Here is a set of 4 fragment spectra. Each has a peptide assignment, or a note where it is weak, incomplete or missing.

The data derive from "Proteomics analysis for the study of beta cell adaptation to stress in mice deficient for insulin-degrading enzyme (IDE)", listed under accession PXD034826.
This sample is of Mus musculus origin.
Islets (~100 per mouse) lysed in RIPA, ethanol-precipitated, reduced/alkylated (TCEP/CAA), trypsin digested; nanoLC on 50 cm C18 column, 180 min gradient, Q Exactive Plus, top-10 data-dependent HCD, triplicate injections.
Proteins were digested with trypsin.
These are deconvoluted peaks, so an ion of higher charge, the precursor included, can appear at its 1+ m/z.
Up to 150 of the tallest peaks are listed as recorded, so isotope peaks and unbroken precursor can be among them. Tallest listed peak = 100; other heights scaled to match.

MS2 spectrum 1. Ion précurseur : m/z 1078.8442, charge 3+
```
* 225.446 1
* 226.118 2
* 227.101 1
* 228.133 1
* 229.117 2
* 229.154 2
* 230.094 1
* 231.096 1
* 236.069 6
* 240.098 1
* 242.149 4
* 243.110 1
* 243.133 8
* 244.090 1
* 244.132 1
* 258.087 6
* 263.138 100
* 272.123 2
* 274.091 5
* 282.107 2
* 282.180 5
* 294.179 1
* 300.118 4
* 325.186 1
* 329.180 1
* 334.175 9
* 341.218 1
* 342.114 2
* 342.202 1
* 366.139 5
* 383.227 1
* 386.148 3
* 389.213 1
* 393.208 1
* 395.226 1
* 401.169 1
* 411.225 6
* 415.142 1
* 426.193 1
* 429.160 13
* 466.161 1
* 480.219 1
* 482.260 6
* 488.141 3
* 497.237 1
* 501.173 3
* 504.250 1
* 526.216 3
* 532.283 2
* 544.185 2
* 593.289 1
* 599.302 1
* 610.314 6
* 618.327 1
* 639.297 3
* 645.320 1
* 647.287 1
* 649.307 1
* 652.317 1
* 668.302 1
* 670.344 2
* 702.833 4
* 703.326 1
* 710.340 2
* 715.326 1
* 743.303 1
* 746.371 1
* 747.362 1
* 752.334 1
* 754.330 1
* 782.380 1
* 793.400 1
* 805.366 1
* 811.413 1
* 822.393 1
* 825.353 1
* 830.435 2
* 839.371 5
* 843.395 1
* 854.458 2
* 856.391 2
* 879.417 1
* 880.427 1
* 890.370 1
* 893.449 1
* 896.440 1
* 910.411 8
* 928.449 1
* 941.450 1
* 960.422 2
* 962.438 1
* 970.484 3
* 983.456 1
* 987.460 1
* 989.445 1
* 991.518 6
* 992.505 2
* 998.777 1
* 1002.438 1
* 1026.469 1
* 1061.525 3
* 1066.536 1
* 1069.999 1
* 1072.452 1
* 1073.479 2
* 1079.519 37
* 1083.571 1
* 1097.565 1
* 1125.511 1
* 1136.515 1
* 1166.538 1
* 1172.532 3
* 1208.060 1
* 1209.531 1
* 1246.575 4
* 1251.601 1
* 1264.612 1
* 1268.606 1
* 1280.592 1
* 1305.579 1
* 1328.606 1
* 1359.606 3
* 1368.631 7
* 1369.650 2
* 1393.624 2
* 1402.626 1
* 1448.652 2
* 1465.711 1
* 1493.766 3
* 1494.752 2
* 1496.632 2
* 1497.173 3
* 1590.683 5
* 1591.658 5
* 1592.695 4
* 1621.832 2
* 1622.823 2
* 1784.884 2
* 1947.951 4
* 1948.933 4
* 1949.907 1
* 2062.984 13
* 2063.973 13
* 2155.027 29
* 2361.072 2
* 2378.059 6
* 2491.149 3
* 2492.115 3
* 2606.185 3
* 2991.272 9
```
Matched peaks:
  263.138 y2
  334.175 y3
  1172.532 y11
  243.133 b2
  342.202 b3
  599.302 b5
  670.344 b6
  854.458 b8
  991.518 b9
  1493.766 b13
  1621.832 b14
  811.413 b14++
  1784.884 b15
  1947.951 b16
  2062.984 b17
  2491.149 b21
  652.317 b6-H2O
  272.123 AEA internal
  282.107 DPS-H2O internal
  282.180 PIA internal
  300.118 DPS internal
  411.225 EPIA internal
  415.142 DPSD internal
  429.160 PSDE internal
  482.260 PIAEA internal
  526.216 PSDEP internal
  639.297 PSDEPI internal
  1622.823 b14 isotope
  2063.973 b17 isotope
Potential peptides: {"IEVEQALAHPYLEQYYDPSDEPIAEAPF": "90%"}
Mods: none | Precursor mass error: +0.8 ppm | Backbone bonds with an ion: 14 of 27 | Peptide ends: one end was not made by the enzyme | Order not shown by the fragments: I1-E2, E4-Q5, L7-A8, P10-E13, P18-E21, P22-E25, P27-F28

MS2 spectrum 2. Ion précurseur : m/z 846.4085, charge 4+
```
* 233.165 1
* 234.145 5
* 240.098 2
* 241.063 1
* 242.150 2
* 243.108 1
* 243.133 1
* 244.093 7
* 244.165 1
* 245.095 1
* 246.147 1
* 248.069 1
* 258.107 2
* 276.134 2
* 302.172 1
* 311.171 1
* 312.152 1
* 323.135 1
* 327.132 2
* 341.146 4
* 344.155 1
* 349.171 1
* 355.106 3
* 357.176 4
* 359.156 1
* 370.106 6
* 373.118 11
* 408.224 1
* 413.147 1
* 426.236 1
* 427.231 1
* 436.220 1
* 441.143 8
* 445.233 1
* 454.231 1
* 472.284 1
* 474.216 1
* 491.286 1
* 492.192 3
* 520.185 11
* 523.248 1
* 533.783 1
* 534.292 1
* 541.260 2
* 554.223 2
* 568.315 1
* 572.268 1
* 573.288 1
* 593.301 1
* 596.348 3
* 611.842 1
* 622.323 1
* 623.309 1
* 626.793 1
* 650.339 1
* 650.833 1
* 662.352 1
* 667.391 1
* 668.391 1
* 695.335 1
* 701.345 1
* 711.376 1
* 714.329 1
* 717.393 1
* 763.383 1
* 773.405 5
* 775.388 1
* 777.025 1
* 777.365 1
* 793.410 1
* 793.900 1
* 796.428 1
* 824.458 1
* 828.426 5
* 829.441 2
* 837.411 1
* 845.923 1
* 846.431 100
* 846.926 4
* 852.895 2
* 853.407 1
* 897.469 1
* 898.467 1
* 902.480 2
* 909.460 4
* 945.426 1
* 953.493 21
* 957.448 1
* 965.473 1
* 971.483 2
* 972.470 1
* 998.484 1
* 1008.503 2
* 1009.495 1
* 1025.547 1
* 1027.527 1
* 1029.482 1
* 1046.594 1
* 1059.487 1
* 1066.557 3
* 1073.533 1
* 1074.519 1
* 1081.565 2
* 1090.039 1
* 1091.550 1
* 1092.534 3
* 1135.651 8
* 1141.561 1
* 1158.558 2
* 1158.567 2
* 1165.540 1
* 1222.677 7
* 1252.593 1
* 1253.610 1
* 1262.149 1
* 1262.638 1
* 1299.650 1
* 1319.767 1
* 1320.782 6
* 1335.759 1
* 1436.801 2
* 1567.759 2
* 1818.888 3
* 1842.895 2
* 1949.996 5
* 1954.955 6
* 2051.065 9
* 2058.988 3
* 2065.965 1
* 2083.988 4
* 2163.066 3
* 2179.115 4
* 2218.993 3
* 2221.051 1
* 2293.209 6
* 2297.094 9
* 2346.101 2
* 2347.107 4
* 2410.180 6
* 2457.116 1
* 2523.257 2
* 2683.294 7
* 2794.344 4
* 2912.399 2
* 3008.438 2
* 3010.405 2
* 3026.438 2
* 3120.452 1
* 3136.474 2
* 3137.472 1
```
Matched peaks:
  234.145 y2
  349.171 y3
  695.335 y6
  909.460 y8
  650.339 y11++
  852.895 y15++
  1954.955 y17
  2297.094 y20
  2410.180 y21
  2523.257 y22
  1262.149 y22++
  2683.294 y23
  2912.399 y25
  971.483 y25+++
  3026.438 y26
  357.176 b3
  572.268 b5
  1299.650 b11
  593.301 y10-NH3++
  2794.344 y24-NH3
  3008.438 y26-H2O
  3136.474 y27-H2O
  1818.888 b16-H2O
  2065.965 b18-H2O
  2457.116 b21-NH3
  344.155 QNT internal
  3137.472 y27-H2O isotope
Potential peptides: {"DIQNTQC[Carbamidomethyl]LLNVEHLSASC[Carbamidomethyl]PH[Carbamidomethyl]VTLQFADSK": "70%", "another sequence or form": "30%"}

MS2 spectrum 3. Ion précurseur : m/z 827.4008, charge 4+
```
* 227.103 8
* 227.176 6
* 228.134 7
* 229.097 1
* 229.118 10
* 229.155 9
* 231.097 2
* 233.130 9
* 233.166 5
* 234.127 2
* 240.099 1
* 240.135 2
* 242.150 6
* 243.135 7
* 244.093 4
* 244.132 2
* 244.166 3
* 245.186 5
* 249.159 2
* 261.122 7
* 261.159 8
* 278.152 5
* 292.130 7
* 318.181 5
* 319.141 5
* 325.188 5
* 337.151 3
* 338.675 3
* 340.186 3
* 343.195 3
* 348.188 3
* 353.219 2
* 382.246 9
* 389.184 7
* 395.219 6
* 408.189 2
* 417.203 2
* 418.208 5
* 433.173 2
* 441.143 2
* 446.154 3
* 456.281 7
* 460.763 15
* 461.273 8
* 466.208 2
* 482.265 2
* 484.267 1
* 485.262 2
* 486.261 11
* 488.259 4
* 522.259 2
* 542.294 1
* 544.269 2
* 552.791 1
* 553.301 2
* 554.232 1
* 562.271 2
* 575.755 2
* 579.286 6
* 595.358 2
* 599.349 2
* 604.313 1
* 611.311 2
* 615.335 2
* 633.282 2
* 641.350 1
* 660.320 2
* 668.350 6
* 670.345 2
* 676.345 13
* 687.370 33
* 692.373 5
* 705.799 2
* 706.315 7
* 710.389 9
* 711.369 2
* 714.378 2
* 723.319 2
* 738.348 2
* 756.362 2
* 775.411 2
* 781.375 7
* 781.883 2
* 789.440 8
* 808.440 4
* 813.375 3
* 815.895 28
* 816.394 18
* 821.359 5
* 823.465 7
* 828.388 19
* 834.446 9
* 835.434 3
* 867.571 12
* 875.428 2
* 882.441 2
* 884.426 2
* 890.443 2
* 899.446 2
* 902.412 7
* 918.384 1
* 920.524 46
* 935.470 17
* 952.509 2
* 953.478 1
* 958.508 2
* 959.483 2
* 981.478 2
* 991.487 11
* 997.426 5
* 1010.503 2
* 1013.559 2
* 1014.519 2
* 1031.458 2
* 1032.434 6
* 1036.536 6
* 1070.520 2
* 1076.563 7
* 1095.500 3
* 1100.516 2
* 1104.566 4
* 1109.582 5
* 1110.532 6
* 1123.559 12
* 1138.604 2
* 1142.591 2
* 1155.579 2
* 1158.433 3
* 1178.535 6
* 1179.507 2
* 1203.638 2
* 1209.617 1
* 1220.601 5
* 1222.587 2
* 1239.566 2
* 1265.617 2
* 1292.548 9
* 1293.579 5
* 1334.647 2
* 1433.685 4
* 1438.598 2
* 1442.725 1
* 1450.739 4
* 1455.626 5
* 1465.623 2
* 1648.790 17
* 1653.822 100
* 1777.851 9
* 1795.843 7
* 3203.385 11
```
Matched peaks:
  261.159 y2
  348.188 y3
  461.273 y4
  687.370 y6
  834.446 y7
  935.470 y8
  1036.536 y9
  1123.559 y10
  756.362 y13++
  319.141 b2
  418.208 b3
  668.350 b5
  991.487 b7
  1104.566 b8
  552.791 b8++
  1203.638 b9
  1433.685 b11
  781.375 b12++
  1648.790 b13
  1795.843 b14
  244.132 y2-NH3
  670.345 y6-NH3
  544.269 b8-NH3++
  815.895 b13-H2O++
  1777.851 b14-H2O
  340.186 PEL internal
  389.184 PYQ internal
  408.189 FPY internal
  446.154 DDQS internal
  781.883 b12++ isotope
  816.394 b13-H2O++ isotope
Potential peptides: {"[Carbamidomethyl]-FNVLHWHIVDDQSFPYQSTTFPELSNK": "70%", "another sequence or form": "30%"}

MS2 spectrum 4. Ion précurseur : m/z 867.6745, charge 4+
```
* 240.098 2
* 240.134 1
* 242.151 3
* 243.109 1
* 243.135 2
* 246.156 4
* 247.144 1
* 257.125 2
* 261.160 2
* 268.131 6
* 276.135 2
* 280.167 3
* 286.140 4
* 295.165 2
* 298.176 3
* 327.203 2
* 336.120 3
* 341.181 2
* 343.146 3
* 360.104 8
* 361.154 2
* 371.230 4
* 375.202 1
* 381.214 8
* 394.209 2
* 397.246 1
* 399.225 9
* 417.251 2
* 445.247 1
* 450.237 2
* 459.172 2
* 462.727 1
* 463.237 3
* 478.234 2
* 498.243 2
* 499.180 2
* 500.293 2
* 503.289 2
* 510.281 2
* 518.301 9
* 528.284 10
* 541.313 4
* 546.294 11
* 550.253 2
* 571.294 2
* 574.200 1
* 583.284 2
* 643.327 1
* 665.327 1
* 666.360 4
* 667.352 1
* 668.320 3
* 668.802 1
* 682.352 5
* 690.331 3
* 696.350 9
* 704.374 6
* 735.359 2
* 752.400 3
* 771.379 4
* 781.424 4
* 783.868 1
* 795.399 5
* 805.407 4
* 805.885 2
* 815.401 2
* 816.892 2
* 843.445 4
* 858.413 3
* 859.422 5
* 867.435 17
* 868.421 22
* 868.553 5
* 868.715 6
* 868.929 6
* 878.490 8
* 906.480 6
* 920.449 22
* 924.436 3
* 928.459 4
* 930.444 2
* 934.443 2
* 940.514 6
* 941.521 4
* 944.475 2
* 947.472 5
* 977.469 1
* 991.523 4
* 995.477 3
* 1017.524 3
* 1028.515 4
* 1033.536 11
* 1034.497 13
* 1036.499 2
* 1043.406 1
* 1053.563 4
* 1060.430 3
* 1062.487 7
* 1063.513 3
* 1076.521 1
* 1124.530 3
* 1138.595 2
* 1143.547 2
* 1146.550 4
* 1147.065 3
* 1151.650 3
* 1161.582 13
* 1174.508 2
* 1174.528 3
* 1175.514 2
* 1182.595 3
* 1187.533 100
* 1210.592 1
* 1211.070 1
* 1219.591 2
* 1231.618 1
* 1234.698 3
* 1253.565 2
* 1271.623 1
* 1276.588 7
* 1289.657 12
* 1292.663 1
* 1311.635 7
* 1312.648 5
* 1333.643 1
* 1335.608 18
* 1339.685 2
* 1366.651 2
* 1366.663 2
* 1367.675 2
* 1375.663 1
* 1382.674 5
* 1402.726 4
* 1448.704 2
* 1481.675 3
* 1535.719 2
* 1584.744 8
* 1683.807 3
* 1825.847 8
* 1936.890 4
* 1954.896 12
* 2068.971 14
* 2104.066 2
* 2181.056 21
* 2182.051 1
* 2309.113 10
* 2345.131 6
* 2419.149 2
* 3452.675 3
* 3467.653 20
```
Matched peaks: -
Potential peptides: no reliable match